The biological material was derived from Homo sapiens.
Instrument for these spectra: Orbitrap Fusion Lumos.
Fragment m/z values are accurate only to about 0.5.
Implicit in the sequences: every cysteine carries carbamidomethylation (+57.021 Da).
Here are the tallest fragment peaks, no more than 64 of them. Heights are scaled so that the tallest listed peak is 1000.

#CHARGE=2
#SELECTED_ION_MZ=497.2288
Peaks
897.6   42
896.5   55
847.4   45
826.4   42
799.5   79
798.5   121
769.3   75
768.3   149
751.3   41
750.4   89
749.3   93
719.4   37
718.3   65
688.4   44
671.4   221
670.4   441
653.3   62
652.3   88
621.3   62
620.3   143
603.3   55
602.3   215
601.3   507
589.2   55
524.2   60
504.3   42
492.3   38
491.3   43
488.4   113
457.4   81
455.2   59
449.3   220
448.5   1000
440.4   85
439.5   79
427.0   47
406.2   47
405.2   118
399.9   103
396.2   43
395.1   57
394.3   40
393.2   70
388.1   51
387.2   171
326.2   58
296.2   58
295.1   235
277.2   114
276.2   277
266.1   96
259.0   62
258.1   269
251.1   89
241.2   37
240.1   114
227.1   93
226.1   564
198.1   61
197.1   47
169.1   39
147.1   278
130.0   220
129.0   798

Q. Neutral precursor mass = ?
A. First m/z − 1.00728, then × 2: 992.443 Da.

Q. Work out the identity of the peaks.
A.
mz,ion
448.5,p-H3PO4^2
129.0,y1-H2O
226.1,b2-H3PO4
670.4,y5
147.1,y1
276.2,y2
258.1,y2-H2O
671.4,y5 13C
387.2,y3-NH3
620.3,b5-H3PO4
488.4,p-H2O^2
749.3,b6-H3PO4
652.3,y5-H2O
718.3,b5
621.3,b5-H3PO4 13C
524.2,y4-NH3
388.1,y3-NH3 13C
847.4,b6
826.4,y6
719.4,b5 13C

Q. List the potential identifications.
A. S(ph)REHKEK
Estimated confidence: confident, 99%

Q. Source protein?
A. Cyclin-T1 (CCNT1, O60563), residues 503 to 509.

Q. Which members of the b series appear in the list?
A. b5 and b6.

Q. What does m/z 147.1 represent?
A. Identity of m/z 147.1: y1 - the last residue (K), charge 1+.

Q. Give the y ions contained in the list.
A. y1, y2, y5 and y6.